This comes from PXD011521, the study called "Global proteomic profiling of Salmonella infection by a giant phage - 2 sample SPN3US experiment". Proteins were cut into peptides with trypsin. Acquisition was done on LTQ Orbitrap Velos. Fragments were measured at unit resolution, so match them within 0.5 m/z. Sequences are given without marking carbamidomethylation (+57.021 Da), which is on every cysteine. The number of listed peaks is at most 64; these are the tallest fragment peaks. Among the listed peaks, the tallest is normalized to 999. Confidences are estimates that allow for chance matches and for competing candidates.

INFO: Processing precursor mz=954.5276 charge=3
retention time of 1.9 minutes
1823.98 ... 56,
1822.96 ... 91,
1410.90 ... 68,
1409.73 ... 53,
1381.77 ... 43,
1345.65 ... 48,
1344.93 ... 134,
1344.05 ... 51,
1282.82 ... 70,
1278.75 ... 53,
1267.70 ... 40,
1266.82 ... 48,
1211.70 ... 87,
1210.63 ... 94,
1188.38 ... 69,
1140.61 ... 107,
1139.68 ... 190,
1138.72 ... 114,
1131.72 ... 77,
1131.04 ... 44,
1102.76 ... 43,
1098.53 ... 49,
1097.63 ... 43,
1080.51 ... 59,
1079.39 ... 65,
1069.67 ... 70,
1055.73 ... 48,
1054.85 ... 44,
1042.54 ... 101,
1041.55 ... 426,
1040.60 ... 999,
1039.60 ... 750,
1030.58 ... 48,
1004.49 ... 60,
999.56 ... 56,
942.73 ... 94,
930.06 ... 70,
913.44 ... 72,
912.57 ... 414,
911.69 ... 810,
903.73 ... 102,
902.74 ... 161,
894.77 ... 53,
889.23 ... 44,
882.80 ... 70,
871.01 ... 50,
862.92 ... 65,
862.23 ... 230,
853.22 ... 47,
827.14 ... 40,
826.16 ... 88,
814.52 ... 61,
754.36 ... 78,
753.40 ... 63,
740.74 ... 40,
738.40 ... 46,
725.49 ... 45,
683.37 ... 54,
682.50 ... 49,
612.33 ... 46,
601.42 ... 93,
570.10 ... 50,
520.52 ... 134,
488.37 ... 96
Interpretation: AQILQQ(deam)AGTSVLAQANQVPQNVLSLLR
How sure: very weak
Not ruled out: AQILQ(deam)QAGTSVLAQANQVPQNVLSLLR - very weak; AQ(deam)ILQQAGTSVLAQANQVPQNVLSLLR - very weak
Too few site-determining ions to place the modification firmly.
Neutral mass: 2860.561 Da
Fragment annotation under the best match: 488.37 y4, 520.52 y9^2, 601.42 y5, 682.50 y6-H2O, 683.37 b6, 754.36 b7, 814.52 y7, 826.16 y15^2, 862.23 b17^2, 882.80 y16^2, 911.69 b18^2, 942.73 y8, 999.56 b10, 1039.60 y9, 1054.85 y20^2, 1098.53 b11, 1131.04 b22^2, 1138.72 y10, 1266.82 y11, 1267.70 y11 iso1, 1278.75 b25-H2O^2, 1282.82 b13, 1410.90 b14, 1822.96 b18, 1823.98 b18 iso1